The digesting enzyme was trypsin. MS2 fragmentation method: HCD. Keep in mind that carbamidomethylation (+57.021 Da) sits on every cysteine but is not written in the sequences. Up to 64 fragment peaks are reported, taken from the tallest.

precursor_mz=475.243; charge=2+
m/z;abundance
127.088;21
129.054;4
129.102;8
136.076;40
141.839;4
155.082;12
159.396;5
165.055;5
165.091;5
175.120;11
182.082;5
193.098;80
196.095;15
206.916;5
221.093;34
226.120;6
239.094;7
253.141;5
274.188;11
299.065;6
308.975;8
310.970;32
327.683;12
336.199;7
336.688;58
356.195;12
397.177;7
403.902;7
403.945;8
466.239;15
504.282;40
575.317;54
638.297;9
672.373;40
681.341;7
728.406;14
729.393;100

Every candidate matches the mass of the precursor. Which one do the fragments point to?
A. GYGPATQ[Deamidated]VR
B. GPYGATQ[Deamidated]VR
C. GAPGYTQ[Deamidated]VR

Option A: GYGPATQ[Deamidated]VR. The number of matched b and y ions is 8 for A, 5 for B and 4 for C.

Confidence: 99%
Marked peaks: {"175.12": "y1", "274.19": "y2", "504.28": "y4", "575.32": "y5", "672.37": "y6", "336.69": "y6^2", "729.39": "y7", "221.09": "b2", "327.68": "y6-H2O^2", "356.20": "y7-H2O^2", "193.10": "a2", "466.24": "parent-H2O^2", "127.09": "int. GP-CO", "155.08": "int. GP", "226.12": "int. GPA", "136.08": "imm. Y"}